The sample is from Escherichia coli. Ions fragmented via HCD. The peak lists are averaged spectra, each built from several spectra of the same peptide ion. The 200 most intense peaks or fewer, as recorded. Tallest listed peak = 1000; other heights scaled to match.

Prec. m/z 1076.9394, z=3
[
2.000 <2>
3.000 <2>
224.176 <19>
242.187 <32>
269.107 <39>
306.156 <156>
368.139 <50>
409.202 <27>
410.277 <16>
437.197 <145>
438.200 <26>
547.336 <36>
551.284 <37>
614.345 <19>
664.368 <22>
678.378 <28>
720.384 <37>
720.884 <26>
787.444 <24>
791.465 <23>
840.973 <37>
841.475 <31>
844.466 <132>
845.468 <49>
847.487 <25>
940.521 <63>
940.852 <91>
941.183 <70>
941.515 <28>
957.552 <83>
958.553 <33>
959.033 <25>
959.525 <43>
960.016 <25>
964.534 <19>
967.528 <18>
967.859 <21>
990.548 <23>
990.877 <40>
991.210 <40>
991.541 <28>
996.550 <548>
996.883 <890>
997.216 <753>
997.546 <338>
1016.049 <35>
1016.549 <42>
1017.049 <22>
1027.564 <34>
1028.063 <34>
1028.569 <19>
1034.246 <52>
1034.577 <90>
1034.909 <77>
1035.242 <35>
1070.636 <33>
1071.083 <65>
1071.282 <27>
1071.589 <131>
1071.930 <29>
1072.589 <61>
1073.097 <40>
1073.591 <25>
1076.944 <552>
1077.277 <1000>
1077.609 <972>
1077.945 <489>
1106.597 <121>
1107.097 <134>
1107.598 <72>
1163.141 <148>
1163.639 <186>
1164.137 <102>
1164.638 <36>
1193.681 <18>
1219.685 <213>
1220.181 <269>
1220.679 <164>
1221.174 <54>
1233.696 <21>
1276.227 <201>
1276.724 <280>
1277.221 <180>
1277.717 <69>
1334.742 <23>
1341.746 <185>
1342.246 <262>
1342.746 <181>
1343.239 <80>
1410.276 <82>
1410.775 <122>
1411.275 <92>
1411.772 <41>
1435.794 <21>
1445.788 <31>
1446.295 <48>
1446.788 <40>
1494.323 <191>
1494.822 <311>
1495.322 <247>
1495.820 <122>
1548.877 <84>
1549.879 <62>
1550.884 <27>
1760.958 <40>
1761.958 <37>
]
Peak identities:
787.444,y8
844.466,y9
957.552,y10
1070.636,y11
1233.696,y12
1334.742,y13
1435.794,y14
1548.877,y15
1760.958,y17
959.033,y18 2+
1027.564,y19 2+
1071.083,y20 2+
1106.597,y21 2+
1163.141,y22 2+
1219.685,y23 2+
1276.227,y24 2+
1341.746,y25 2+
1410.276,y26 2+
1445.788,y27 2+
1494.323,y28 2+
996.550,y28 3+
1034.246,y29 3+
242.187,b2
410.277,b4
547.336,b5
678.378,b6
791.465,b7
840.973,b15 2+
940.521,y10-NH3
224.176,b2-H2O
1071.589,b19-NH3 2+
1076.944,p 3+
269.107,internal HM
306.156,internal PAH
437.197,internal PAHM
438.200,internal PAHM M+1
841.475,b15 2+ M+1
845.468,y9 M+1
941.515,y10-NH3 M+1
958.553,y10 M+1
959.525,y18 2+ M+1
960.016,y18 2+ M+2
996.883,y28 3+ M+1
997.216,y28 3+ M+2
997.546,y28 3+ M+3
1028.063,y19 2+ M+1
1028.569,y19 2+ M+2
1034.577,y29 3+ M+1
1034.909,y29 3+ M+2
1035.242,y29 3+ M+3
1077.277,p 3+ M+1
1077.609,p 3+ M+2
1077.945,p 3+ M+3
1107.097,y21 2+ M+1
1107.598,y21 2+ M+2
1163.639,y22 2+ M+1
1164.137,y22 2+ M+2
1164.638,y22 2+ M+3
1220.181,y23 2+ M+1
1220.679,y23 2+ M+2
1221.174,y23 2+ M+3
1276.724,y24 2+ M+1
1277.221,y24 2+ M+2
1277.717,y24 2+ M+3
1342.246,y25 2+ M+1
1342.746,y25 2+ M+2
1343.239,y25 2+ M+3
1410.775,y26 2+ M+1
1411.275,y26 2+ M+2
1411.772,y26 2+ M+3
1446.295,y27 2+ M+1
1446.788,y27 2+ M+2
1494.822,y28 2+ M+1
1495.322,y28 2+ M+2
1495.820,y28 2+ M+3
1549.879,y15 M+1
1550.884,y15 M+2
1761.958,y17 M+1
Peptide candidates:
1) KIPAHMIIIASHRPDITTYLLGSNAAAVVR [0.99]
Monoisotopic mass: 3227.7965 Da | Share of listed intensity explained: 93% | Bonds covered: 21 of 29 | Residues the ladder does not order: P14-D15, S23-R30